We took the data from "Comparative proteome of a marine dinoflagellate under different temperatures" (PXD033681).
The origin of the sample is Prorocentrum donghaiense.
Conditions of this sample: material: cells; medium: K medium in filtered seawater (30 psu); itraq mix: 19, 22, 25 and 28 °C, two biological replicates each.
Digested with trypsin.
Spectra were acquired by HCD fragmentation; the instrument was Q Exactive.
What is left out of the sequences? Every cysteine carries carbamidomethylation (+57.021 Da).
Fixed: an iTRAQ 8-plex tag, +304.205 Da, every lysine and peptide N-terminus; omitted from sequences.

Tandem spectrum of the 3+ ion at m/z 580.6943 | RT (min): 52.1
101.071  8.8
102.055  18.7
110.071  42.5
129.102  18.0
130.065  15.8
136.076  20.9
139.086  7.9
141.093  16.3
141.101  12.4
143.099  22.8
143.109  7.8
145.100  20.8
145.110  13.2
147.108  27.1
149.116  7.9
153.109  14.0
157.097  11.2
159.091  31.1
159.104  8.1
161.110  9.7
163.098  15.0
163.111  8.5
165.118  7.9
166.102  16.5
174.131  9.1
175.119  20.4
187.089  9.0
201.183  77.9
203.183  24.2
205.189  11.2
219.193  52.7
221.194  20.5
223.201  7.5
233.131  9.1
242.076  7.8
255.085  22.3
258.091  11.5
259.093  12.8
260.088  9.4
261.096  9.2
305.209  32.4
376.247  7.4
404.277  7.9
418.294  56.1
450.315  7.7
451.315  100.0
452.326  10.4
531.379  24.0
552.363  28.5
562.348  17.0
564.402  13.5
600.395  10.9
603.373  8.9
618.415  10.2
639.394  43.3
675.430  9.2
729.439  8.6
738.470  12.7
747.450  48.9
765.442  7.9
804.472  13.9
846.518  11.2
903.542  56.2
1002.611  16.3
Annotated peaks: 451.32 (y1 +K), 552.36 (y2 +T), 639.39 (y3 +S), 738.47 (y4 +V), 418.29 (b1 +L), 531.38 (b2 +L), 618.42 (b3 +S), 747.45 (b4 +E), 846.52 (b5 +V), 903.54 (b6 +G), 1002.61 (b7 +V), 600.40 (b3-H2O), 729.44 (b4-H2O), 102.06 (immonium E), 305.21 (intact tag)
Call: LLSEVGVVSTK
Certainty: 99%
PTMs: only the fixed ones; Molecular formula: C64[13C]14H138N18[15N]2O23; Calculated mass: 1739.0654 Da; Mass error: -2.5 ppm; Observed mass: 1739.061 Da; Residues the ladder does not order: none